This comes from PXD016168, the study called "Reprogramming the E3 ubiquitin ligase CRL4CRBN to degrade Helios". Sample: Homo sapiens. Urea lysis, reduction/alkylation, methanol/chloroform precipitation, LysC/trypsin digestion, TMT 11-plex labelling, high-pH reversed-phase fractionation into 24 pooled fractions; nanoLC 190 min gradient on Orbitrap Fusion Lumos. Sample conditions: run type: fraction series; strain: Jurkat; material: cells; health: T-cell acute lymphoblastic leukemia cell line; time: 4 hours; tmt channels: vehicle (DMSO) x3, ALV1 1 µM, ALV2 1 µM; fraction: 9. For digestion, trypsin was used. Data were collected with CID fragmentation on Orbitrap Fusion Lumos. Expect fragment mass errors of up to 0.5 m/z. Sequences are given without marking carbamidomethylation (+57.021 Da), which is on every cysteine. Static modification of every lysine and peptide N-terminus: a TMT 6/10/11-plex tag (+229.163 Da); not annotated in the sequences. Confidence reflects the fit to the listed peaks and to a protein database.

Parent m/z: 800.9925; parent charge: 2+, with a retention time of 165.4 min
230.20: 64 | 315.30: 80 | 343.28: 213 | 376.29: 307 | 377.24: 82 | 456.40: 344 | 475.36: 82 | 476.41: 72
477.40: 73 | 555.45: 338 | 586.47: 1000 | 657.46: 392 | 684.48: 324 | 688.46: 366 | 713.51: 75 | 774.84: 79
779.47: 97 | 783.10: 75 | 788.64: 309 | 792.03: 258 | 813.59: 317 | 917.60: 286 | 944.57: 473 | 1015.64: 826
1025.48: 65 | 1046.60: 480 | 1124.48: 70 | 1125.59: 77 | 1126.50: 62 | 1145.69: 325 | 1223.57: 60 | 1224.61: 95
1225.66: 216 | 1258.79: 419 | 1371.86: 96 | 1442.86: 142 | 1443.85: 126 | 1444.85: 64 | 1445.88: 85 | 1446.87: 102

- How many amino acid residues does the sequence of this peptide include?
  The peptide has 10 residues.

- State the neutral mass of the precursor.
  1599.970 Da, which is the difference m/z − 1.00728 multiplied by 2.

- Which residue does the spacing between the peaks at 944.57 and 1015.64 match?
  The two peaks differ by 71.07; this matches alanine (A), residue mass 71.04.

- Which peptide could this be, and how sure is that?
  * ILVEEMAPLK: 99%

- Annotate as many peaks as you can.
  a1+ at 315.30; b1+ at 343.28; y1+ at 376.29; y1+ isotope at 377.24; b2+ at 456.40; b3+ at 555.45; y3+ at 586.47; y4+ at 657.46; b4+ at 684.48; y5+ at 788.64; p-H2O++ at 792.03; b5+ at 813.59; y6+ at 917.60; b6+ at 944.57; b7+ at 1015.64; y7+ at 1046.60; y8+ at 1145.69; b9+ at 1225.66; y9+ at 1258.79